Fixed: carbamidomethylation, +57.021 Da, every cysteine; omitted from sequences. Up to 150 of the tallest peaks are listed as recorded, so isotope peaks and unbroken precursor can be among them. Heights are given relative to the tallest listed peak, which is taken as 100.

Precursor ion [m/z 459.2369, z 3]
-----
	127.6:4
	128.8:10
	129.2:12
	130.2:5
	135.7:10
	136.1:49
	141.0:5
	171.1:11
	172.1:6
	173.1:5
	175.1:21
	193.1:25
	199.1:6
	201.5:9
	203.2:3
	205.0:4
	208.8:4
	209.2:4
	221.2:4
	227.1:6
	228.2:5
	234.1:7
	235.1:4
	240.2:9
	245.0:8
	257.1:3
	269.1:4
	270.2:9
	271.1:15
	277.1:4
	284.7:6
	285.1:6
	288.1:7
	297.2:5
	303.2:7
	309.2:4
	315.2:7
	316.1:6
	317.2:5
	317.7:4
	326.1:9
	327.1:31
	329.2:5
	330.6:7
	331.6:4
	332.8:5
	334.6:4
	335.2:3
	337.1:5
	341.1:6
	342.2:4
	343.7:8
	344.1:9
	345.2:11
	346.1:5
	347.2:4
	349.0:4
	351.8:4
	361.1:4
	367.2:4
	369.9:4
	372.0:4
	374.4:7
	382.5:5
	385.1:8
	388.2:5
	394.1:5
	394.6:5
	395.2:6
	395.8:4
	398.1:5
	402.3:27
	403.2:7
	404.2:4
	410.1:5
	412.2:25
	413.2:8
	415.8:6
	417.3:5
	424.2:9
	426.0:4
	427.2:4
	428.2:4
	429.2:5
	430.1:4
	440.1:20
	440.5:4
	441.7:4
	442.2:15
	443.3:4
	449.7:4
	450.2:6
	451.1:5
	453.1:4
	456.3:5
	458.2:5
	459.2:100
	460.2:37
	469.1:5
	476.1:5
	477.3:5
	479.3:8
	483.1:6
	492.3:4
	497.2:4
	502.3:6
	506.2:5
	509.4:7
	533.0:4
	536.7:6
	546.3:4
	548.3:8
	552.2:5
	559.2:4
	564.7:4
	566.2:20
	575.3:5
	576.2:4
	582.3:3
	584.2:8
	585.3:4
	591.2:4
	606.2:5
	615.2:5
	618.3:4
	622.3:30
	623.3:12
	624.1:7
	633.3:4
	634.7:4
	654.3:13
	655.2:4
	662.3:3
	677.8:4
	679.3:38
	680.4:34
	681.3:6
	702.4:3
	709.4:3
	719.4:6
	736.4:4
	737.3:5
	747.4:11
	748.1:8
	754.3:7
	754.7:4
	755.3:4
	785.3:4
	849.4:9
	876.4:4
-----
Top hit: EKPGDGIGYGGGLR - 0.99
Intensity explained: 31%
Bond coverage: 9 of 13
Measured neutral mass: 1374.689 Da
Peak identities: imm. Y = 136.1 | y1 = 175.1 | b2-H2O = 240.2 | y2-H2O = 270.2 | y2-NH3 = 271.1 | y2 = 288.1 | a3 or y3-H2O = 327.1 | y3 = 345.2 | b4-NH3 = 395.2 | y4 = 402.3 | y4 isotope = 403.2 | b4 = 412.2 | b4 isotope = 413.2 | y5-NH3 = 442.2 | y5-NH3 isotope = 443.3 | b6-H2O = 566.2 | b6 = 584.2 | y6 = 622.3 | y6 isotope = 623.3 | y7-NH3 = 662.3 | y7 = 679.3 | b8-H2O = 736.4 | b8 = 754.3 | y9 = 849.4

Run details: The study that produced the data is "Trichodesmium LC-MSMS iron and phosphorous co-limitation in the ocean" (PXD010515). Material from Trichodesmium erythraeum IMS101 was analysed. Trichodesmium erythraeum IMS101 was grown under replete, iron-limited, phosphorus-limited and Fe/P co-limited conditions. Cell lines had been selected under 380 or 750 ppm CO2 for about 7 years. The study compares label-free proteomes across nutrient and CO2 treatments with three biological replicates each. The enzyme used for digestion was trypsin. Which instrument? Orbitrap Fusion. Low-resolution MS/MS; allow 0.5 m/z on fragment masses.